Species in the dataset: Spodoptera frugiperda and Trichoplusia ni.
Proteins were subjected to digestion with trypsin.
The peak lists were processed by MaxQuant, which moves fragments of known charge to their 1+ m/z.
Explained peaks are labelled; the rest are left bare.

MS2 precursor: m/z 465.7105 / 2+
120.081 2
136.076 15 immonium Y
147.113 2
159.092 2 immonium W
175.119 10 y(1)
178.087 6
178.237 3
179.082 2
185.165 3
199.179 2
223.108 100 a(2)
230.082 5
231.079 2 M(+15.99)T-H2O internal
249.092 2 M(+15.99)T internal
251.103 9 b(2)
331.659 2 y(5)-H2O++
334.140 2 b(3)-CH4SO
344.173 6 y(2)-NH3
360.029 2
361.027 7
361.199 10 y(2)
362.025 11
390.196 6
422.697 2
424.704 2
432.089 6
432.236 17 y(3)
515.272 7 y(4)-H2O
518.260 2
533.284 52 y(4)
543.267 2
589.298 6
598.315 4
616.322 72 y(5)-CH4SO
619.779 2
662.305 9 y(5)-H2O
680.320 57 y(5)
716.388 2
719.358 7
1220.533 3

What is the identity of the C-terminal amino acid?
Arginine (R)

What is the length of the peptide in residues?
7 residues.

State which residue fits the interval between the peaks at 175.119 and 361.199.
Observed 186.080, residue mass 186.079, matched to tryptophan (W).

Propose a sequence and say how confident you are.
SYM(+15.99)TAWR (near certain)

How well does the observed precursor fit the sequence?
Compared with the calculated m/z (465.7105), the error amounts to -0.1 ppm.

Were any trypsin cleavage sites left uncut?
Zero.